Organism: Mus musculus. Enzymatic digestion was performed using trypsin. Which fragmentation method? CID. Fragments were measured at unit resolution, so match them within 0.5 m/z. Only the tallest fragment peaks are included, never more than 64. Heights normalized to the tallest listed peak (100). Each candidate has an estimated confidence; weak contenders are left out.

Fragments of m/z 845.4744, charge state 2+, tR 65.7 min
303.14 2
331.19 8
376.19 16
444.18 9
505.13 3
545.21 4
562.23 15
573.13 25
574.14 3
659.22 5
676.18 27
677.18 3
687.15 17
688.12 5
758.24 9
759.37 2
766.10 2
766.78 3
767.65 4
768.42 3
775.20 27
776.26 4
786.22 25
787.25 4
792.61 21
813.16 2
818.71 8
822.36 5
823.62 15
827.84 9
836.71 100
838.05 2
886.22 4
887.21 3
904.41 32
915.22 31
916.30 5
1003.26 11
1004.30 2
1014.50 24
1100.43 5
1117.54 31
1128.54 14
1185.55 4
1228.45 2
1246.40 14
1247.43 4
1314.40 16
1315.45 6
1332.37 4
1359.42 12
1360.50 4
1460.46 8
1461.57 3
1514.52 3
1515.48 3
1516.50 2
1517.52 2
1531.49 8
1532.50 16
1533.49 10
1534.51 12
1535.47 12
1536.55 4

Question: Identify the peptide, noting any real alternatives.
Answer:
#1 (tmt)-TLENVEVNGEK(tmt) (0.99)

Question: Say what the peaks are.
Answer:
ion	m/z
y1	376.19
y2	505.13
y3	562.23
y4	676.18
y5	775.20
y6	904.41
y7	1003.26
y8	1117.54
y9	1246.40
y10	1359.42
b1	331.19
b2	444.18
b3	573.13
b4	687.15
b5	786.22
b6	915.22
b7	1014.50
b8	1128.54
b9	1185.55
b10	1314.40
y6-H2O	886.22
y9-H2O	1228.45
a1	303.14
y5-NH3 or a5	758.24
precursor-H2O 2+	836.71
b3 isotope	574.14
y4 isotope	677.18
b4 isotope	688.12
y5 isotope	776.26
b5 isotope	787.25
b6 isotope	916.30
y7 isotope	1004.30
y9 isotope	1247.43
b10 isotope	1315.45
y10 isotope	1360.50

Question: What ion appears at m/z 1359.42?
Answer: m/z 1359.42 is labelled y10, which refers to the last 10 residues (LENVEVNGEK), charge 1+.

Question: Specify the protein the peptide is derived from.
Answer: Peptidyl-prolyl cis-trans isomerase D (Ppid, Q9CR16), residues 161 to 171.

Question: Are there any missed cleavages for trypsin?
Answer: No missed cleavages.

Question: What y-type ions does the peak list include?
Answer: y1, y2, y3, y4, y5, y6, y7, y8, y9 and y10.